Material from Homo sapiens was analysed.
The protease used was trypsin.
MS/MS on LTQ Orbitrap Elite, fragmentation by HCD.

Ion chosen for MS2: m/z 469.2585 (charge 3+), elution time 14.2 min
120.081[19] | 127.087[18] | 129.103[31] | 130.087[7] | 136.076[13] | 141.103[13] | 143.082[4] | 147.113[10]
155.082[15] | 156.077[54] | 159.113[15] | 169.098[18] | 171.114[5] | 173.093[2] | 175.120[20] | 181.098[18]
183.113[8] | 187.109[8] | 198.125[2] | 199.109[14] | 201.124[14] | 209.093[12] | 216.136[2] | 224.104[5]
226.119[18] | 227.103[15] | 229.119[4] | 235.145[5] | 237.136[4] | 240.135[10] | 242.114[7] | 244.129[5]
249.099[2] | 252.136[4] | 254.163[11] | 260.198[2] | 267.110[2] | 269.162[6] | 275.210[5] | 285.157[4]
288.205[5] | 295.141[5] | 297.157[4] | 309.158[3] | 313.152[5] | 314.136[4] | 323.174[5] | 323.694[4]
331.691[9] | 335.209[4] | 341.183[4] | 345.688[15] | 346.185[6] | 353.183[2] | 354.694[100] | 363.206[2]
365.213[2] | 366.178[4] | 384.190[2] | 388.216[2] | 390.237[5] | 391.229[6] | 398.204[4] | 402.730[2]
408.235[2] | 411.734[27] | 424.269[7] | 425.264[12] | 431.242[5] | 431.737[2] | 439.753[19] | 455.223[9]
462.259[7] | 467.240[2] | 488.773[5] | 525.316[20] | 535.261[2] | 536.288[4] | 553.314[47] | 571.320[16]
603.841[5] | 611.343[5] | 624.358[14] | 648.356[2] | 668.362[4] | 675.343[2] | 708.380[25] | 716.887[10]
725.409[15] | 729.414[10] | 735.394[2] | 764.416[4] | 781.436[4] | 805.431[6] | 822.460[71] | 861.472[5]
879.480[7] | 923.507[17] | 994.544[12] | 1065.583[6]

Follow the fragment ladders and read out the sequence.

Precursor m/z = 469.2585, charge = 3+, neutral mass = 1404.754 Da.

Reading from the C-terminal end, the y series starts at water plus a proton (19.018):
y1 175.120: +156.102 = R
y2 288.205: +113.085 = L/I
y3 425.264: +137.059 = H
y5 624.358: +199.094 = a gap (could be A + Q, in either order)
y6 725.409: +101.051 = T
y7 822.460: +97.051 = P
y8 923.507: +101.047 = T
y9 994.544: +71.037 = A
y10 1065.583: +71.039 = A
MH+ exceeds the last y ion by 340.18, corresponding to a gap that this step does not resolve

The b series goes from the N-terminus, and its starting value is a proton (1.007):
b2 187.109: +186.102 = a gap (could be S + V, in either order)
b3 244.129: +57.020 = G
b4 341.183: +97.054 = P

Sequence with mass gaps: <gap 186.102>GPAATPT<gap 199.094>HLR. Any L could be I.

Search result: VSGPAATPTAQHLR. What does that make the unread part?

VS accounts for the 186.102 gap (calc. 186.100).
AQ accounts for the 199.094 gap (calc. 199.096).
The peptide's calculated mass is 1404.747 Da.

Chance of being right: 99%
Peaks accounted for:
internal-GP-CO 127.09
internal-AA 143.08
internal-GP 155.08
a2 159.11
b2-H2O 169.10
internal-TP-CO 171.11
internal-AT 173.09
y1 175.12
internal-TP-H2O 181.10
b2 187.11
internal-TP 199.11
a3 216.14
internal-SGP-H2O 224.10
b3-H2O 226.12
internal-PAA 240.14
internal-SGP 242.11
b3 244.13
y2 288.21
internal-GPAA 297.16
internal-SGPA 313.15
b4-H2O 323.17
b4 341.18
y6-NH3++ 354.69
y6++ 363.21
y11+++ 388.22
internal-PTAQ 398.20
y7-H2O++ 402.73
y3-NH3 408.24
y7++ 411.73
y3 425.26
y8++ 462.26
y9-H2O++ 488.77
internal-PTAQH 535.26
y5 624.36
y6-NH3 708.38
y6 725.41
y7-NH3 805.43
y7 822.46
y8 923.51
y9 994.54
y10 1065.58